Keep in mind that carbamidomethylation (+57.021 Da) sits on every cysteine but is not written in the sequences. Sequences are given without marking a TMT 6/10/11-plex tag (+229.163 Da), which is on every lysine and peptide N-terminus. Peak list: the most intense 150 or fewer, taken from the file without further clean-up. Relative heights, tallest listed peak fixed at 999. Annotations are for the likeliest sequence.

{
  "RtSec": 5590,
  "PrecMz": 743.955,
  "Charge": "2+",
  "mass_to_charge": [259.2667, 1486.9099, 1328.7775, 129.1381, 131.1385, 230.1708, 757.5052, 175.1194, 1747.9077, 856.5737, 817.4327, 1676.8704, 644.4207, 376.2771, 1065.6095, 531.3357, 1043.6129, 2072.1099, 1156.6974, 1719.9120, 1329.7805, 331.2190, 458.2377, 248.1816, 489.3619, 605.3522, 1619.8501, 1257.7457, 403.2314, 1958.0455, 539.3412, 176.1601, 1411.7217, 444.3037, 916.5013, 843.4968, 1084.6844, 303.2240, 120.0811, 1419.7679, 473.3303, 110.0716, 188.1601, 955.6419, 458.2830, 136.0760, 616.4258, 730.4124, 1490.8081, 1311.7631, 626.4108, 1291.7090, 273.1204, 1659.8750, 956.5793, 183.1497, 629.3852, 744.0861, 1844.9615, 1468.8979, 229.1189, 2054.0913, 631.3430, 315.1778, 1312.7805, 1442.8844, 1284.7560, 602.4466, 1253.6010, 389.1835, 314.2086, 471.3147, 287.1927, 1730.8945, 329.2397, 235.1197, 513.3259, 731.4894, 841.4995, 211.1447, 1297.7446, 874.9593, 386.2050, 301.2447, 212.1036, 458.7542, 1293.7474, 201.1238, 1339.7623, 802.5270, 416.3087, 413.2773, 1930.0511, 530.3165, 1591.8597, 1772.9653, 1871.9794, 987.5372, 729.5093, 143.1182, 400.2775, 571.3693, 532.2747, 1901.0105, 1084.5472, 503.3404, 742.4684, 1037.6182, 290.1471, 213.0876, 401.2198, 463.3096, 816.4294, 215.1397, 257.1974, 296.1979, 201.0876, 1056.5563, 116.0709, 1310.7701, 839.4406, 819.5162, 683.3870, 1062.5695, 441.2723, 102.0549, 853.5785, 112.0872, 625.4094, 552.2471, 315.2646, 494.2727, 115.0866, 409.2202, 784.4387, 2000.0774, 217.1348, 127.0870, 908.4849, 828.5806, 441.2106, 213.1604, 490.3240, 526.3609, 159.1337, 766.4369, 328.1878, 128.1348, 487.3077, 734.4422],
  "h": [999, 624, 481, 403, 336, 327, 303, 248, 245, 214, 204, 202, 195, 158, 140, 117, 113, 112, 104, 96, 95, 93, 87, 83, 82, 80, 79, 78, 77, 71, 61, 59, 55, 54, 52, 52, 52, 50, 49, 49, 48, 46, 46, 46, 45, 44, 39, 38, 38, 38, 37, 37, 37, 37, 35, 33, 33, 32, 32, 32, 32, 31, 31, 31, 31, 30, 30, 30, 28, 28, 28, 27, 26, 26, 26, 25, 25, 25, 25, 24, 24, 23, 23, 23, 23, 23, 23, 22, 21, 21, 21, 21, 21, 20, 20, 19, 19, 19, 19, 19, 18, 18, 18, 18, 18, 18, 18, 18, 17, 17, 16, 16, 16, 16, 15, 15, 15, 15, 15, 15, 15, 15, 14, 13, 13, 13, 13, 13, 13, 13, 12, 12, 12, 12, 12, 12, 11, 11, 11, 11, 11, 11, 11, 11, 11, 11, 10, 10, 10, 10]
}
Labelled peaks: {"175.1194": "y1", "290.1471": "y2", "403.2314": "y3", "532.2747": "y4", "631.3430": "y5", "730.4124": "y6", "843.4968": "y7", "956.5793": "y8", "1043.6129": "y9", "1156.6974": "y10", "331.2190": "b1", "444.3037": "b2", "531.3357": "b3", "644.4207": "b4", "757.5052": "b5", "856.5737": "b6", "955.6419": "b7", "1084.6844": "b8", "273.1204": "y2-NH3", "386.2050": "y3-NH3", "513.3259": "b3-H2O", "626.4108": "b4-H2O", "303.2240": "a1", "416.3087": "a2", "503.3404": "a3", "616.4258": "a4", "729.5093": "a5", "828.5806": "a6", "1486.9099": "p", "296.1979": "int. LSL-H2O", "314.2086": "int. LSL", "328.1878": "int. VVE", "413.2773": "int. SLLV", "441.2723": "int. LVVE", "102.0549": "immonium E", "112.0872": "immonium R-NH3", "230.1708": "intact tag", "128.1348": "reporter", "129.1381": "reporter", "131.1385": "reporter"}
Candidate peptides:
1. TLSLLVVELDR (confidence 99%)
PTMs: only the fixed ones | Molecular formula: C64[13C]4H120N15[15N]O20 | Theoretical neutral mass: 1485.8969 Da | Intensity explained: 41% | From protein: Small ribosomal subunit protein bS1 homolog (ypfD, P38494) | Species: Bacillus subtilis

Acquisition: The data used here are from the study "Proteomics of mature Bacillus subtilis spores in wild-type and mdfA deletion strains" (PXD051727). The sample under study is from Bacillus subtilis PY79. Conditions of this sample: strain: PY79; material: mature spores; extract: high pH reversed-phase peptide fraction; fraction: 5. Digestion of the proteins employed trypsin. Instrument used: Orbitrap Fusion.